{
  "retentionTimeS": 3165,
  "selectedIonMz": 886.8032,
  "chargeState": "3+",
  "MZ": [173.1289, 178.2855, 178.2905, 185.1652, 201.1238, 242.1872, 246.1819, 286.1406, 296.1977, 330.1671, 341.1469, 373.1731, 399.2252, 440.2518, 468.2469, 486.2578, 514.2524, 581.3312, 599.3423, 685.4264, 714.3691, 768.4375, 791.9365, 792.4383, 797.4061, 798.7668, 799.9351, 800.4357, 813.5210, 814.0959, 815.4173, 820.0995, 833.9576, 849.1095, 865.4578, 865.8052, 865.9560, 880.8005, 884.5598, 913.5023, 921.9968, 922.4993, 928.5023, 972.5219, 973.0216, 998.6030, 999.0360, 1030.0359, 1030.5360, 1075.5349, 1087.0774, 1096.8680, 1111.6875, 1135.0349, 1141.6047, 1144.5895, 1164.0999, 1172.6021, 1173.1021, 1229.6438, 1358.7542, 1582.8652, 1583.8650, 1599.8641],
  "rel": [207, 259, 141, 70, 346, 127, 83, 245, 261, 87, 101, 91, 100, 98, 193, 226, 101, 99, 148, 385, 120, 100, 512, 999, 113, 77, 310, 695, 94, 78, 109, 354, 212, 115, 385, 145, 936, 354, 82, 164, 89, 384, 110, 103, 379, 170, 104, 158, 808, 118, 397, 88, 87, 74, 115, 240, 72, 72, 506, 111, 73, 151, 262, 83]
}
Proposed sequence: LSLGDLDTLM[Oxidation]PQDMINAKPISAAVK picked at isotope +1 [0.75]; LSLGDLDTLM[Oxidation]PQ[Deamidated]DMINAKPISAAVK [0.10]; something unlisted [0.15]
Protein's organism: Escherichia coli | Precursor neutral mass: 2657.388 Da (M+1 peak)
Labelled peaks under the best match: 246.1819 -> y_2, 685.4264 -> y_7, 813.5210 -> y_8, 884.5598 -> y_9, 998.6030 -> y_10, 1111.6875 -> y_11, 1582.8652 -> y_15, 791.9365 -> y_15++, 865.4578 -> y_16++, 921.9968 -> y_17++, 972.5219 -> y_18++, 1030.0359 -> y_19++, 201.1238 -> b_2, 486.2578 -> b_5, 599.3423 -> b_6, 714.3691 -> b_7, 815.4173 -> b_8, 928.5023 -> b_9, 1075.5349 -> b_10, 296.1977 -> b_3-H2O, 468.2469 -> b_5-H2O, 581.3312 -> b_6-H2O, 797.4061 -> b_8-H2O, 173.1289 -> a_2, 880.8005 -> parent-NH3+++, 286.1406 -> internal LGD, 330.1671 -> internal LDT, 341.1469 -> internal PQD, 373.1731 -> internal SLGD, 399.2252 -> internal LGDL, 440.2518 -> internal PISAA, 792.4383 -> y_15++ M+1, 865.9560 -> y_16++ M+1, 922.4993 -> y_17++ M+1, 973.0216 -> y_18++ M+1, 1030.5360 -> y_19++ M+1, 1583.8650 -> y_15 M+1

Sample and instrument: Origin (species): Escherichia coli. The sample: fraction: peptide SEC fraction 6. The proteins were cleaved with trypsin. Peptides were fragmented with HCD and the spectra were recorded on Orbitrap Fusion Lumos.